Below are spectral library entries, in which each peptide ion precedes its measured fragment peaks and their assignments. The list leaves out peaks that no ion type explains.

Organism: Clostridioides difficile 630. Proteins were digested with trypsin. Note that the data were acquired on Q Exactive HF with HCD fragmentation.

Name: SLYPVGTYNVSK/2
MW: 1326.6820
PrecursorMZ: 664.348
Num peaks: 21
129.102 21 y1-H2O
130.086 4 y1-NH3
136.076 100 imm(Y)
147.113 7 y1
169.134 25 int(PV-CO)
173.129 38 a2
197.129 9 int(PV)
201.124 27 b2
216.134 4 y2-H2O
233.128 2 int(YP-CO)
234.145 9 y2
261.123 5 int(YP)
447.255 6 y4
482.759 17 y9(2+)
610.318 2 y5
632.304 4 int(PVGTYN)
711.371 3 y6
768.389 38 y7
867.455 19 y8
964.510 44 y9
1127.566 6 y10
Reliability: 99%